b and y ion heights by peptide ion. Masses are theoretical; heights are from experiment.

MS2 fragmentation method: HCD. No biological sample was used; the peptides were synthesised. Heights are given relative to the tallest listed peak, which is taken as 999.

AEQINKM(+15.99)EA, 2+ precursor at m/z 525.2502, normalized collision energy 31
201.087, 999 b2
219.098, 40 y2
329.146, 599 b3
342.687, 30 b6²⁺
366.133, 210 y3
416.205, 430 b7²⁺
425.210, 50 y7²⁺
442.230, 90 b4
480.726, 20 b8²⁺
494.228, 250 y4
556.273, 40 b5
608.271, 559 y5
684.367, 70 b6
721.355, 380 y6
831.403, 220 b7
849.413, 150 y7
960.445, 50 b8
978.456, 20 y8

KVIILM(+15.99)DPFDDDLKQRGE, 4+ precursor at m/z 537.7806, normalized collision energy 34
148.060, 80 y1
205.082, 10 y2
228.171, 30 b2
245.124, 50 y4²⁺
284.215, 10 b5²⁺
309.172, 50 y5²⁺
341.255, 160 b3
357.733, 40 b6²⁺
361.183, 60 y3
365.714, 270 y6²⁺
423.227, 60 y7²⁺
440.546, 180 y11³⁺
454.339, 350 b4
480.741, 90 y8²⁺
489.242, 260 y4
538.254, 290 y9²⁺
567.423, 420 b5
611.789, 320 y10²⁺
617.337, 140 y5
660.315, 999 y11²⁺
714.458, 20 b6
717.828, 190 y12²⁺
730.421, 80 y6
791.346, 50 y13²⁺
829.485, 60 b7
845.448, 60 y7
960.474, 60 y8
1075.501, 100 y9
1222.570, 40 y10

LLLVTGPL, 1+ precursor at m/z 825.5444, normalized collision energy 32
227.175, 989 b2
229.155, 999 y2
286.176, 380 y3
340.259, 969 b3
387.224, 360 y4
439.328, 110 b4
486.292, 190 y5
540.376, 100 b5
597.397, 120 b6
599.376, 70 y6

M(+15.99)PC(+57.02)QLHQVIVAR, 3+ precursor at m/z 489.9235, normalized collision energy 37
175.119, 470 y1
229.658, 20 y4²⁺
245.095, 40 b2
246.156, 220 y2
345.224, 569 y3
392.167, 40 b6²⁺
405.126, 30 b3
411.751, 260 y7²⁺
456.197, 40 b7²⁺
458.309, 999 y4
468.293, 70 y8²⁺
533.185, 30 b4
557.377, 919 y5
612.338, 180 y10²⁺
646.269, 90 b5
660.864, 100 y11²⁺
685.436, 869 y6
783.328, 30 b6
822.494, 360 y7
935.578, 120 y8
1063.637, 70 y9
1223.668, 20 y10

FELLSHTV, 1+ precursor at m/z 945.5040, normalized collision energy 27
277.118, 300 b2
356.193, 949 y3
390.202, 380 b3
443.225, 729 y4
503.286, 70 b4
556.309, 290 y5
590.318, 120 b5
669.393, 330 y6
727.377, 669 b6
828.425, 999 b7

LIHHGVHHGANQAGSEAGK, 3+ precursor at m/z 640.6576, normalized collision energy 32
147.113, 138 y1
204.134, 215 y2
275.171, 354 y3
364.234, 584 b3
466.254, 215 b8²⁺
494.765, 77 b9²⁺
501.293, 77 b4
530.283, 61 b10²⁺
548.267, 92 y6
563.765, 707 y12²⁺
587.305, 61 b11²⁺
619.305, 184 y7
651.334, 123 b12²⁺
657.383, 77 b6
686.853, 77 b13²⁺
710.340, 692 y15²⁺
778.869, 999 y16²⁺
794.442, 338 b7
823.401, 184 b16²⁺
847.399, 538 y17²⁺
858.919, 61 b17²⁺
861.406, 184 y9
887.430, 61 b18²⁺
932.443, 77 y10
989.465, 538 y11
1126.524, 138 y12

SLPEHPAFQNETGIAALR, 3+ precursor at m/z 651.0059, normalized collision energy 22
175.119, 32 y1
201.123, 305 b2
288.203, 21 y2
351.219, 32 y7²⁺
359.240, 53 y3
430.277, 168 y4
472.762, 21 y9²⁺
504.251, 32 b9²⁺
536.791, 21 y10²⁺
543.361, 53 y5
561.272, 32 b10²⁺
564.278, 32 b5
600.383, 305 y6
610.325, 21 y11²⁺
625.794, 137 b11²⁺
676.318, 74 b12²⁺
694.370, 42 y13²⁺
701.430, 326 y7
704.828, 32 b13²⁺
761.370, 21 b14²⁺
762.900, 32 y14²⁺
827.421, 11 y15²⁺
830.473, 53 y8
875.947, 999 y16²⁺
879.436, 21 b8
944.516, 74 y9
1007.495, 42 b9
1250.580, 11 b11

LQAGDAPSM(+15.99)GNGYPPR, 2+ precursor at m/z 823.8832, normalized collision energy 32
175.119, 130 y1
242.150, 629 b2
272.172, 110 y2
313.187, 80 b3
369.224, 999 y3
485.235, 80 b5
532.288, 90 y4
546.251, 320 y10²⁺
581.769, 120 y11²⁺
589.309, 90 y5
760.374, 240 y7
907.409, 60 y8
994.441, 90 y9
1091.494, 769 y10
1162.531, 240 y11
1277.558, 100 y12
1334.579, 230 y13
1405.616, 320 y14

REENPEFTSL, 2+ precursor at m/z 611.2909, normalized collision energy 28
132.102, 160 y1
219.134, 669 y2
313.648, 110 b5²⁺
320.182, 160 y3
378.170, 290 b6²⁺
415.194, 60 b3
451.704, 120 b7²⁺
467.250, 40 y4
502.228, 210 b8²⁺
529.237, 559 b4
545.744, 10 b9²⁺
626.289, 20 b5
693.345, 60 y6
755.332, 999 b6
902.400, 609 b7
1003.448, 390 b8
1090.480, 100 b9

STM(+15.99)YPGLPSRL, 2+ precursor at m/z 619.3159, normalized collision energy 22
189.087, 30 b2
336.122, 260 b3
370.227, 20 y7²⁺
451.758, 20 y8²⁺
472.288, 400 y4
499.186, 310 b4
525.276, 210 y9²⁺
553.769, 50 b10²⁺
575.800, 30 y10²⁺
585.372, 20 y5
596.238, 30 b5
642.393, 70 y6
653.260, 10 b6
739.446, 999 y7
766.344, 210 b7
902.509, 230 y8
1049.545, 40 y9